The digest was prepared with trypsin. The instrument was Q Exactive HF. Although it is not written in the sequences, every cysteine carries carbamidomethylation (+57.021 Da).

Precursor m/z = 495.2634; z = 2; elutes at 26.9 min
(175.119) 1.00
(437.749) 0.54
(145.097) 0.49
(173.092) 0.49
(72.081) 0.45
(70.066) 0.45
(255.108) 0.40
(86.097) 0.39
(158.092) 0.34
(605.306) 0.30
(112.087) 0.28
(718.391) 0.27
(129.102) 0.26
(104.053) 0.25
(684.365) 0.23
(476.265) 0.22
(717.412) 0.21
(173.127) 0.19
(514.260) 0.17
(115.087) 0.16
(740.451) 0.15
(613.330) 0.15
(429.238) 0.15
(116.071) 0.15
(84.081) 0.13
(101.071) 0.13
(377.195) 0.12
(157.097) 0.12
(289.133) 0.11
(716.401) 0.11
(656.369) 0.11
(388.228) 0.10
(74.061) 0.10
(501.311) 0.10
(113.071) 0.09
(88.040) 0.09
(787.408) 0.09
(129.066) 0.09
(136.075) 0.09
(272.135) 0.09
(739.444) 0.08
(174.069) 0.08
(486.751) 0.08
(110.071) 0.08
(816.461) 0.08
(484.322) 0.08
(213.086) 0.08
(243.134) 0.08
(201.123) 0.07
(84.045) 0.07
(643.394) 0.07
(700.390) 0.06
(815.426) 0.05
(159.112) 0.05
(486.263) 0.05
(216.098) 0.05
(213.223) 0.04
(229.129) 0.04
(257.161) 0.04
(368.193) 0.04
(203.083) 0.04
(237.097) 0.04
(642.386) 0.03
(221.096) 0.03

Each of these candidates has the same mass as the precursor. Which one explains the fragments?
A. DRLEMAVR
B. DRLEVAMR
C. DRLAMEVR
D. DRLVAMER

Pick B, DRLEVAMR. Looking at matched b and y ions, we get 7 for A, 10 for B, 5 for C and 5 for D.

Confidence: very high, 99%
Peak assignments: y1 175.119 | y7^2 437.749 | immonium V 72.081 | b2-NH3 255.108 | immonium L/I 86.097 | y1-NH3 158.092 | y5 605.306 | immonium R-NH3 112.087 | y6 718.391 | immonium M 104.053 | b6 684.365 | y4 476.265 | b4 514.260 | b5 613.330 | y7-NH3^2 429.238 | y3 377.195 | y2-NH3 289.133 | a6 656.369 | a1 88.040 | b2 272.135 | precursor-NH3^2 486.751 | internal LE 243.134 | immonium E-H2O 84.045 | a4 486.263 | b3-NH3 368.193 | internal AM 203.083